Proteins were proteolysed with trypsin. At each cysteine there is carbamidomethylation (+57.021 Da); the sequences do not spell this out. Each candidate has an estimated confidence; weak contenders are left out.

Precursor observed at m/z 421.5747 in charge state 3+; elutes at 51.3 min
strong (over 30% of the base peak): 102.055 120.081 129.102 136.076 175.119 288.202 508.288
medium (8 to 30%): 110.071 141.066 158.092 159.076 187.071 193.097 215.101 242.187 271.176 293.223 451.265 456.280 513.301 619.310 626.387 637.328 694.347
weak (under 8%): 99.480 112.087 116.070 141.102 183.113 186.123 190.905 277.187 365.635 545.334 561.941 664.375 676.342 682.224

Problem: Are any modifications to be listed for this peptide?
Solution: The answer is no.

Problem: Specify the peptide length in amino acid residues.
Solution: The peptide is 11 residues long.

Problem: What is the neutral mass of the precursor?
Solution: By the relation M = (m/z − 1.00728) × 3, M is 1261.702 Da.

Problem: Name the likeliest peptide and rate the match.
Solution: {"LKVDLGEGYLR": "98%"}

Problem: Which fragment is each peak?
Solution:
175.119 y(1)
288.202 y(2)
451.265 y(3)
508.288 y(4)
637.328 y(5)
694.347 y(6)
242.187 b(2)
456.280 b(4)
626.387 b(6)
158.092 y(1)-NH3
271.176 y(2)-NH3
676.342 y(6)-H2O
159.076 GE-CO internal
187.071 GE internal
215.101 VD internal
102.055 immonium E
112.087 immonium R-NH3
136.076 immonium Y

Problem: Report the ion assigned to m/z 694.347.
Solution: The ion y(6) accounts for m/z 694.347: the last 6 residues (GEGYLR), charge 1+.

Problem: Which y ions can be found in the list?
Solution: y1, y2, y3, y4, y5 and y6.